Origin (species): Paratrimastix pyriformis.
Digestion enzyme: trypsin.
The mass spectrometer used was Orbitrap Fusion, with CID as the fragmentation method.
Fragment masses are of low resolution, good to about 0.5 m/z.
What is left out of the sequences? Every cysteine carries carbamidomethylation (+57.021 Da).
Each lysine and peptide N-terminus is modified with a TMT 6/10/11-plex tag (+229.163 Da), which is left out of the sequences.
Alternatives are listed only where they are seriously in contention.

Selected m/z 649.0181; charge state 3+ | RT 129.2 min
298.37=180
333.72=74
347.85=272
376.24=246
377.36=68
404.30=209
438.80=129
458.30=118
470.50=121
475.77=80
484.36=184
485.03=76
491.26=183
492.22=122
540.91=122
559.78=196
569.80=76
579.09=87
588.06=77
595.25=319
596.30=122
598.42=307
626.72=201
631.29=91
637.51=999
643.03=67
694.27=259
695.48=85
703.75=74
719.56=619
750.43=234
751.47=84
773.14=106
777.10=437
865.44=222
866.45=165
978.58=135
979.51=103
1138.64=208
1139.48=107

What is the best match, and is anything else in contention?
LDHVLCLDGYELIR
Estimated confidence: 99%

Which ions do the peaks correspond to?
298.37 b3 2+, 347.85 b4 2+, 404.30 b5 2+, 458.30 b2, 484.36 b6 2+, 540.91 b7 2+, 569.80 y9 2+, 595.25 b3, 596.30 b3 M+1, 598.42 b8 2+, 626.72 b9 2+ or y10 2+, 643.03 p-H2O 3+, 750.43 y6, 751.47 y6 M+1, 773.14 b11 2+, 865.44 y7, 978.58 y8, 979.51 y8 M+1, 1138.64 y9, 1139.48 y9 M+1

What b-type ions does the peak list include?
b2, b3, b4, b5, b6, b7, b8 and b11.

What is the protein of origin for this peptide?
Uncharacterized protein (PAPYR_2544, A0ABQ8UPJ8), residues 206 to 219.

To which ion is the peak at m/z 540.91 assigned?
The signal at m/z 540.91 is annotated b7 2+: the first 7 residues (LDHVLCL), charge 2+.